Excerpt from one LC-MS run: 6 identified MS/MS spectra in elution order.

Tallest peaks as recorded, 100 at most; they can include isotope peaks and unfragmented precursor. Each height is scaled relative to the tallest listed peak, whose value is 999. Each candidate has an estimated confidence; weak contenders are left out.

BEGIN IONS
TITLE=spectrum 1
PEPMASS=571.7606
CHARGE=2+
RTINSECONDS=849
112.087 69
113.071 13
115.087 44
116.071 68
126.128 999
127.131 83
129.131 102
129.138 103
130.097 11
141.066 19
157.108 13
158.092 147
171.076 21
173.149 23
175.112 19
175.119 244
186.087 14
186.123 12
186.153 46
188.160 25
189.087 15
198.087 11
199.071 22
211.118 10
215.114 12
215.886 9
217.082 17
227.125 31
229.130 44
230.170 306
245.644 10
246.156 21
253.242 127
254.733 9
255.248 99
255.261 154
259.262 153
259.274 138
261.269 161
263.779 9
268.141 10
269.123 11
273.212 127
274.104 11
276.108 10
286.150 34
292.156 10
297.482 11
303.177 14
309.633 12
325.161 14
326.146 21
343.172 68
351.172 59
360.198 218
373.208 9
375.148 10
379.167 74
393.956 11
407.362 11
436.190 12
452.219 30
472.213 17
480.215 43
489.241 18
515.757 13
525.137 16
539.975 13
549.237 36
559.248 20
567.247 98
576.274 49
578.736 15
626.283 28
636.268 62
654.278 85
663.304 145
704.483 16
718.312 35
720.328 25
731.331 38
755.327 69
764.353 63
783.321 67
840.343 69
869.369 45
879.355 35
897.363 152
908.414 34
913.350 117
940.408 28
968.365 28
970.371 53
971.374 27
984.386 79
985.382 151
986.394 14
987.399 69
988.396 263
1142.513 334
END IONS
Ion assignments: 126.128 reporter ion, 1142.513 precursor, 230.170 intact tag, 175.119 y(1), 360.198 y(4), 897.363 b(7), 158.092 y(1)-NH3, 663.304 y(7), 129.138 reporter ion, 129.131 reporter ion, 567.247 b(3), 654.278 b(4), 127.131 reporter ion, 379.167 b(1), 755.327 a(5), 840.343 b(6), 112.087 Imm-R-NH3, 343.172 y(4)-NH3, 783.321 b(5), 764.353 y(8), 636.268 b(4)-H2O, 351.172 a(1), 576.274 y(6), 869.369 a(7), 229.130 y(2)-NH3, 480.215 b(2), 549.237 b(3)-H2O, 879.355 b(7)-H2O, 286.150 y(3)-NH3, 452.219 a(2), 626.283 a(4), 246.156 y(2), 559.248 y(6)-NH3, 489.241 y(5), 472.213 y(5)-NH3, 186.087 GGA internal, 303.177 y(3), 157.108 y(1)-H2O, 274.104 SEG internal
Top candidate: [+229.1629]-C[+45.9877]TSSEGGAR, probability 90%
Neutral mass: 1141.507 Da

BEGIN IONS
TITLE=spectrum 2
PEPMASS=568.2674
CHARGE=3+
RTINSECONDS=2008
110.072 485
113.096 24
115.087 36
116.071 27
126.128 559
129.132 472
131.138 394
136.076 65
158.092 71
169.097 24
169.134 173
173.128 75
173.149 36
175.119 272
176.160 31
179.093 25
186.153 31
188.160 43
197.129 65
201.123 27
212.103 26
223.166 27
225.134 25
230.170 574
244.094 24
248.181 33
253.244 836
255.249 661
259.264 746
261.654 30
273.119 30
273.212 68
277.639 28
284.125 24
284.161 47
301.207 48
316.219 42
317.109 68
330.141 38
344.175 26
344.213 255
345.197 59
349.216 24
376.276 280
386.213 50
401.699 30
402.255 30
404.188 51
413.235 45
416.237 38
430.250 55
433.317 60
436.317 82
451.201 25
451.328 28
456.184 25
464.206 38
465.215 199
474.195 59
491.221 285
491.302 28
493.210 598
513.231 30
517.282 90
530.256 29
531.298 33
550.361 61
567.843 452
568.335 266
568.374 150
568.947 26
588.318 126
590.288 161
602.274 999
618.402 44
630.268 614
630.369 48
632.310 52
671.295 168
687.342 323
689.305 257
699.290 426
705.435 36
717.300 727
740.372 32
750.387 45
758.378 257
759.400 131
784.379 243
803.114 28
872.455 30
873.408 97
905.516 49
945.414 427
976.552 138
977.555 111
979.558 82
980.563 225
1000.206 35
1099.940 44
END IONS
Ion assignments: 602.274 a(3), 717.300 b(4), 630.268 b(3), 493.210 b(2), 230.170 intact tag, 126.128 reporter ion, 110.072 Imm-H, 129.132 reporter ion, 945.414 b(6), 699.290 b(4)-H2O, 131.138 reporter ion, 687.342 y(7), 491.221 y(5), 175.119 y(1), 689.305 a(4), 758.378 y(8), 344.213 b(1), 465.215 a(2), 169.134 PV-CO internal, 590.288 y(6), 873.408 y(9), 173.128 SI-CO internal, 158.092 y(1)-NH3, 317.109 SGGD internal, 197.129 PV internal, 474.195 y(5)-NH3, 404.188 y(4), 284.161 PVS internal, 316.219 a(1), 330.141 y(3)-NH3, 464.206 b(6)-H2O++, 740.372 y(8)-H2O, 273.119 y(2)-NH3, 513.231 PVSGGD internal, 201.123 SI internal, 344.175 y(7)++, 284.125 DAP internal, 169.097 AP internal
Top candidate: [+229.1629]-NC[+45.9877]HSIDAPVSGGDR, probability 90%
Neutral mass: 1701.780 Da

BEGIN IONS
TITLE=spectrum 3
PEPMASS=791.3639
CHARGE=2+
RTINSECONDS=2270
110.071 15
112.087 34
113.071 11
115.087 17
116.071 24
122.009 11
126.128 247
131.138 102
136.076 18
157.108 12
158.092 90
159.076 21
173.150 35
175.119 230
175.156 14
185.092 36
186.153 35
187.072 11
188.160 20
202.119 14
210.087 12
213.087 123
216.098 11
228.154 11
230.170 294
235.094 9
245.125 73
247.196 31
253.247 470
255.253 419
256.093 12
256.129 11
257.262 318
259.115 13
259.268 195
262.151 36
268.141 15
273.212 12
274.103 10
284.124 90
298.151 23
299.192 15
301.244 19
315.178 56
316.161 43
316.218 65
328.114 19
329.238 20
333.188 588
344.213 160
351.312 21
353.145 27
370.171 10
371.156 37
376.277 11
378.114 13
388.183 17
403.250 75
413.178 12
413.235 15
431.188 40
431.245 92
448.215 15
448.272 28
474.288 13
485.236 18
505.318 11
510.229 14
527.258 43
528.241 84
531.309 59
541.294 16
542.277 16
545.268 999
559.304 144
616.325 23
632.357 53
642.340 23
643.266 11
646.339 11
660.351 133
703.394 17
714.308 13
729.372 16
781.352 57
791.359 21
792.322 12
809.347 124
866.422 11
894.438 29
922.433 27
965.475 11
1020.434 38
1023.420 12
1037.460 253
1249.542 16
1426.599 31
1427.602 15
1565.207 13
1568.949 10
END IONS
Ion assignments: 545.268 y(5), 333.188 y(3), 230.170 intact tag, 1037.460 b(7), 126.128 reporter ion, 175.119 y(1), 344.213 b(1), 559.304 b(3), 660.351 b(4), 809.347 b(5), 213.087 DP internal, 131.138 reporter ion, 431.245 b(2), 284.124 PDA internal, 158.092 y(1)-NH3, 528.241 y(5)-NH3, 403.250 a(2), 245.125 y(2)-NH3, 316.218 a(1), 531.309 a(3), 781.352 a(5), 315.178 y(3)-H2O, 632.357 a(4), 316.161 y(3)-NH3, 527.258 y(5)-H2O, 431.188 y(4)-NH3, 1020.434 b(7)-NH3, 371.156 PDAS internal, 262.151 y(2), 185.092 DP-CO internal, 112.087 Imm-R-NH3, 894.438 a(6), 922.433 b(6), 642.340 b(4)-H2O, 159.076 AS internal, 791.359 precursor++, 328.114 DPD internal, 541.294 b(3)-H2O, 1249.542 b(9), 542.277 b(3)-NH3, 448.215 y(4), 413.235 b(2)-H2O, 378.114 C[+45.9877]LD internal, 256.093 DAS-H2O internal, 157.108 y(1)-H2O, 1023.420 y(9), 643.266 y(6)-NH3, 187.072 DA internal, 216.098 SQ internal, 274.103 DAS internal
Top candidate: [+229.1629]-NSQTC[+45.9877]LDPDASR, probability 90%
Neutral mass: 1580.713 Da

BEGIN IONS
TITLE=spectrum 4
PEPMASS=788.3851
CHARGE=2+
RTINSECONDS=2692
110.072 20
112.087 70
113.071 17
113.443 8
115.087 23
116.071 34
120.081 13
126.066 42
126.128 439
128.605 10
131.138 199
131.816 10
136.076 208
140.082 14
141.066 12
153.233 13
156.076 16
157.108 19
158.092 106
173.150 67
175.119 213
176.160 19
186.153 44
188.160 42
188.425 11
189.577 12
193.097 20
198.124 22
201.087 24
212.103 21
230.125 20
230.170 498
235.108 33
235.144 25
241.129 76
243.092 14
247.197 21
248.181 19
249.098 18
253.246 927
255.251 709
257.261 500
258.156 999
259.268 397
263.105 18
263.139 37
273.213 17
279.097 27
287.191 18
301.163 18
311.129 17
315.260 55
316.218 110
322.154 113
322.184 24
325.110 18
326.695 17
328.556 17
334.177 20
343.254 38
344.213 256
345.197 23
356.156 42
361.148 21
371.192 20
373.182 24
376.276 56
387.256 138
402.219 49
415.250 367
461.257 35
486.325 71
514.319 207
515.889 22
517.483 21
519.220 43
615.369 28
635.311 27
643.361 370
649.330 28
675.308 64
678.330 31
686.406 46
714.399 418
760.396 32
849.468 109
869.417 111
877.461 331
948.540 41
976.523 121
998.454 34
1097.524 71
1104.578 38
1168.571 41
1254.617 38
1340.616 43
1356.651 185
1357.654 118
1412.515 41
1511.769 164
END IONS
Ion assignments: 258.156 y(2)-CH4SO, 230.170 intact tag, 126.128 reporter ion, 714.399 b(5), 643.361 b(4), 415.250 b(2), 877.461 b(6), 344.213 b(1), 175.119 y(1), 136.076 Imm-Y, 514.319 b(3), 131.138 reporter ion, 387.256 a(2), 976.523 b(7), 322.154 y(2), 869.417 y(7)-CH4SO, 316.218 a(1), 849.468 a(6), 158.092 y(1)-NH3, 486.325 a(3), 1097.524 y(9)-CH4SO, 112.087 Imm-R-NH3, 686.406 a(5), 948.540 a(7), 1254.617 b(9), 998.454 y(8)-CH4SO, 615.369 a(4), 635.311 y(5)-CH4SO, 373.182 y(3)-CH4SO, 334.177 AYV internal, 371.192 AVEA internal, 157.108 y(1)-H2O
Top candidate: [TMT6plex]-NAVEAYVYDM[Oxidation]R, probability 99%
Precursor mass error: -2.9 ppm
Share of listed intensity explained: 55%
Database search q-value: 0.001
Neutral mass: 1574.756 Da
Residues whose order the peaks leave open: Y8-D9

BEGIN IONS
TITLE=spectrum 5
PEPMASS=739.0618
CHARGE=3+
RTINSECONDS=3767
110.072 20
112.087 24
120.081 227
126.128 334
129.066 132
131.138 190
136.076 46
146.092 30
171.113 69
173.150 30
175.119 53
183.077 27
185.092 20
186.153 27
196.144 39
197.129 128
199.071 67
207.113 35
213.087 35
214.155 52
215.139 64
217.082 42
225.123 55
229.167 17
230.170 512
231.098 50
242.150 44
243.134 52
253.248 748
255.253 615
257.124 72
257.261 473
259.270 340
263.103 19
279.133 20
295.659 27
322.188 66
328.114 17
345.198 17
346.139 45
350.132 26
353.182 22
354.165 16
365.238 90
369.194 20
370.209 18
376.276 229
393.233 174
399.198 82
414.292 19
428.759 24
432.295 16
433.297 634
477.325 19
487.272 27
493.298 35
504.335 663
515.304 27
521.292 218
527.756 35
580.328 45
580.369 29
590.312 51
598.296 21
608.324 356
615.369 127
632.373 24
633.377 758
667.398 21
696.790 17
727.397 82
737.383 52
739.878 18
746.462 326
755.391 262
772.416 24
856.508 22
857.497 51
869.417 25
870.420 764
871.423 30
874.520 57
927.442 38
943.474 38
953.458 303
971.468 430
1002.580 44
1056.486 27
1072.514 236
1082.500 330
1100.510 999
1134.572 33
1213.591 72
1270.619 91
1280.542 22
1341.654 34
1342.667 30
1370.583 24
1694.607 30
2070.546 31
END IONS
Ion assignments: 1100.510 b(7), 870.420 b(5), 633.377 y(4), 504.335 y(3), 433.297 y(2), 230.170 intact tag, 971.468 b(6), 608.324 b(3), 126.128 reporter ion, 1082.500 b(7)-H2O, 746.462 y(5), 953.458 b(6)-H2O, 755.391 b(4), 1072.514 a(7), 376.276 y(1), 120.081 Imm-F, 521.292 b(2), 131.138 reporter ion, 393.233 b(1), 129.066 GA internal, 615.369 y(4)-H2O, 1270.619 b(9), 365.238 a(1), 727.397 a(4), 1213.591 b(8), 257.124 GAQ internal, 171.113 IG internal, 199.071 DT-H2O internal, 215.139 EI-CO internal, 874.520 y(6), 225.123 EI-H2O internal, 214.155 QI-CO internal, 243.134 EI internal, 737.383 b(4)-H2O, 857.497 y(6)-NH3, 590.312 b(3)-H2O, 231.098 TE internal, 136.076 Imm-Y, 580.328 a(3), 1002.580 y(8), 242.150 QI internal, 217.082 DT internal, 943.474 a(6), 493.298 a(2), 213.087 TE-H2O internal, 1341.654 b(10), 871.423 b(5) M+1, 1342.667 b(10) M+1, 350.132 SFD internal, 428.759 y(6)-H2O++, 856.508 y(6)-H2O, 263.103 FD internal, 370.209 IGAQ internal
Top candidate: [TMT6plex]-YQSFDTEIGAQIEAGK[TMT6plex], probability 99%
Precursor mass error: +2.8 ppm
Share of listed intensity explained: 74%
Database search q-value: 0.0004
Neutral mass: 2214.164 Da
Residues whose order the peaks leave open: none

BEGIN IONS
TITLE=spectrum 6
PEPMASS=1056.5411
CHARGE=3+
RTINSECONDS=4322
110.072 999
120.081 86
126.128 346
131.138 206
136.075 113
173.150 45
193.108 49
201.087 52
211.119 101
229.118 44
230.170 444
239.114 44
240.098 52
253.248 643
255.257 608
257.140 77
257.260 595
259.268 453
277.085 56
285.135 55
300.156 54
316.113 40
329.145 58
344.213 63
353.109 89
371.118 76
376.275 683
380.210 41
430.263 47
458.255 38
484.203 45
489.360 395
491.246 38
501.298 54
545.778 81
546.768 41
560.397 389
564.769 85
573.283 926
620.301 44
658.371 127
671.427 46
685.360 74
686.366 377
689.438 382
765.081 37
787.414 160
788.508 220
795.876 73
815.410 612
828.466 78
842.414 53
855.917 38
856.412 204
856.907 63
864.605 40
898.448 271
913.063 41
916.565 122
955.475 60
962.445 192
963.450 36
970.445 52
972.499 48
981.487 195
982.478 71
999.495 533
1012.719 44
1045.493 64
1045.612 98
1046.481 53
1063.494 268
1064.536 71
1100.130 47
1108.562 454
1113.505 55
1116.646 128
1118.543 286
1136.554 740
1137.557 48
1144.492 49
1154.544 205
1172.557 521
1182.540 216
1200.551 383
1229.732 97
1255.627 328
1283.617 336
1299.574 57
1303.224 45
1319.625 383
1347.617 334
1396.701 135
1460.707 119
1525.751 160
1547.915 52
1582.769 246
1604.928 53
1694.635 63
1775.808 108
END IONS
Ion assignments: 110.072 Imm-H, 573.283 b(3), 1136.554 b(8)-CH4SO, 376.275 y(1), 815.410 b(5), 999.495 b(7)-CH4SO, 1172.557 a(8), 230.170 intact tag, 489.360 y(2), 560.397 y(3), 1200.551 b(8), 1319.625 a(9), 689.438 y(4), 686.366 b(4), 126.128 reporter ion, 1283.617 b(9)-CH4SO, 1347.617 b(9), 898.448 b(6)-CH4SO, 1063.494 b(7), 1582.769 b(12)-CH4SO, 788.508 y(5), 1182.540 b(8)-H2O, 131.138 reporter ion, 962.445 b(6), 787.414 a(5), 1525.751 b(11)-CH4SO, 1396.701 b(10)-CH4SO, 1116.646 y(8), 658.371 a(4), 916.565 y(6), 1460.707 b(10), 136.075 Imm-Y, 1775.808 b(13), 211.119 TH-CO internal, 1045.612 y(7), 1229.732 y(9), 120.081 Imm-F, 257.140 HF-CO internal, 344.213 b(1), 329.145 AEQ internal, 277.085 EM[Oxidation] internal, 285.135 HF internal, 300.156 IEG internal, 201.087 AE internal, 1137.557 b(8)-CH4SO M+1, 430.263 a(2), 671.427 y(4)-H2O, 239.114 TH internal, 229.118 DL internal, 316.113 EGE internal, 458.255 b(2), 963.450 b(6) M+1
Top candidate: [TMT6plex]-NNDLEM[Oxidation]THFIEGEYLAEQVEAIK[TMT6plex], probability 99%
Precursor mass error: +3.7 ppm
Share of listed intensity explained: 68%
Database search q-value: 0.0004
Neutral mass: 3166.601 Da
Residues whose order the peaks leave open: E11-E13

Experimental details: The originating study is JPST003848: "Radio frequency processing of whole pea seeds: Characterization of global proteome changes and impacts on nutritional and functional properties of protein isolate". Species of origin: Lathyrus oleraceus subsp. oleraceus. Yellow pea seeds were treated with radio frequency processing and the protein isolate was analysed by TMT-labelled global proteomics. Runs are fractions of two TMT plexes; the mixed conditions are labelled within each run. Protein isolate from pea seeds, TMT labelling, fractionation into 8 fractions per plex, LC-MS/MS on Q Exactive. Recorded for this sample: material: seed protein isolate. Proteolysis: trypsin. Instrument: Q Exactive.